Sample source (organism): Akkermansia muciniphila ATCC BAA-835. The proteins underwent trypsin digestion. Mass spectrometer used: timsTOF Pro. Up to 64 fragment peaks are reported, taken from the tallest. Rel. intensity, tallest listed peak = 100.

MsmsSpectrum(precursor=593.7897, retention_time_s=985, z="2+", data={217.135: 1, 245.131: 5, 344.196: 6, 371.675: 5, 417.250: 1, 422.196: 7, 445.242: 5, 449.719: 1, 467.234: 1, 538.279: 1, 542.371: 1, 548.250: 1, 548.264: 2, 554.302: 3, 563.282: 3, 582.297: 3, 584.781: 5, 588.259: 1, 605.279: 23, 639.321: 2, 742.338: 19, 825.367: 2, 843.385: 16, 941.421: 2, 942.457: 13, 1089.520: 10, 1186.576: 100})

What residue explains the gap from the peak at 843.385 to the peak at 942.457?
The gap amounts to 99.072; the matching residue is valine (V) at residue mass 99.068.

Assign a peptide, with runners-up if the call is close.
PFVTHGGGGMAR
P(correct): 99%
Close rivals: none

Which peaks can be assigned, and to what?
- 548.264: y6
- 605.279: y7 +G
- 742.338: y8 +H
- 371.675: y8(2+)
- 843.385: y9 +T
- 422.196: y9(2+)
- 942.457: y10 +V
- 1089.520: y11 +F
- 245.131: b2 +PF
- 344.196: b3 +V
- 445.242: b4 +T
- 582.297: b5 +H
- 639.321: b6 +G
- 941.421: b10
- 588.259: y7-NH3
- 825.367: y9-H2O
- 217.135: a2
- 417.250: a4
- 554.302: a5
- 584.781: precursor-H2O(2+)
- 1186.576: precursor

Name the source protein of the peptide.
Flavodoxin-like domain-containing protein (Amuc_1804, B2UN11), residues 123 to 134.